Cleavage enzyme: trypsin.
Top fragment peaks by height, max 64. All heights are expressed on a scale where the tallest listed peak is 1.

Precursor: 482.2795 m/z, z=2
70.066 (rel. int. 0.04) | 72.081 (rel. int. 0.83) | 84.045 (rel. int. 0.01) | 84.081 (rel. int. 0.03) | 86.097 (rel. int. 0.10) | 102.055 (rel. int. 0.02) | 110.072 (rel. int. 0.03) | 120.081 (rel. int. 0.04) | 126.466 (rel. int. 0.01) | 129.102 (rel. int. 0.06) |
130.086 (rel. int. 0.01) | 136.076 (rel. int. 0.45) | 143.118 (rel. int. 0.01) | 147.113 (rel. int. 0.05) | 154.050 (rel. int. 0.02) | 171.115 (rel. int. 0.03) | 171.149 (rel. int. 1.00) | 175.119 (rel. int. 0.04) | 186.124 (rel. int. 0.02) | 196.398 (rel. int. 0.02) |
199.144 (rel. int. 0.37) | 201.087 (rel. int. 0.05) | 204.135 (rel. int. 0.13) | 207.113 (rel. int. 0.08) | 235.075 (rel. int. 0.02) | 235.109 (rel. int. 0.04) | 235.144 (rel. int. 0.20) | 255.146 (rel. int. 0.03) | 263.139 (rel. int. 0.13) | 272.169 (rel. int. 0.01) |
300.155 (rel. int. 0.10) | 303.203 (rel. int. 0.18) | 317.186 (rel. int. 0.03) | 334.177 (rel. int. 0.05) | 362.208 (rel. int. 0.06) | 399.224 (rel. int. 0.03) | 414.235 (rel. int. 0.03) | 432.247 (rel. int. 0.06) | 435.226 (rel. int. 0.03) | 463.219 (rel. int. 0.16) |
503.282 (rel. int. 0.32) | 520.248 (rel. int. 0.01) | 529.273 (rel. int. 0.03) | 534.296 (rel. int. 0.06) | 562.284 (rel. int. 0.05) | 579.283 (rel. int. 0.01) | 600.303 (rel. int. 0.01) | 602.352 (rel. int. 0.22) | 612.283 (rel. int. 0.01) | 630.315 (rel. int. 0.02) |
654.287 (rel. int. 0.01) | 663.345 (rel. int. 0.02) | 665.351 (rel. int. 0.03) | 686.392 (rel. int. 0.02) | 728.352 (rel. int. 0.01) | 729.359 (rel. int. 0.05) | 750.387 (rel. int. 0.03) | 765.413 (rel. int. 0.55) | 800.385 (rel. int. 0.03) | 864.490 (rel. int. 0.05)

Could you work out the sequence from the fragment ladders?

Precursor m/z = 482.2795, charge = 2+, neutral mass = 962.544 Da.

y series from the C-terminal end, starting value H2O + H+ (19.018):
y1 147.113: +128.095 = K
y2 204.135: +57.022 = G
y3 303.203: +99.068 = V
y4 432.247: +129.044 = E
y5 503.282: +71.035 = A
y6 602.352: +99.070 = V
y7 765.413: +163.061 = Y
y8 864.490: +99.077 = V
How far from the last y ion to MH+? 99.06 = V

b series (read from the N-terminus; start 1.007, a proton):
b2 199.144: +198.137 = a gap consistent with V + V
b3 362.208: +163.064 = Y

Match: VVYVAEVGK, calculated mass 962.544 Da.

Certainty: high, 99%
Peak assignments:
72.08: V immonium
84.05: E-H2O immonium
84.08: K-NH3 immonium
102.06: E immonium
129.10: y1-H2O
130.09: y1-NH3
136.08: Y immonium
143.12: VA-CO internal
147.11: y1
171.12: VA internal
171.15: a2
186.12: y2-H2O
199.14: b2
201.09: AE internal
204.14: y2
235.14: VY-CO internal
263.14: VY internal
300.16: VAE internal
303.20: y3
334.18: YVA internal
362.21: b3
399.22: VAEV internal
414.24: y4-H2O
432.25: y4
463.22: YVAE internal
503.28: y5
602.35: y6
765.41: y7
864.49: y8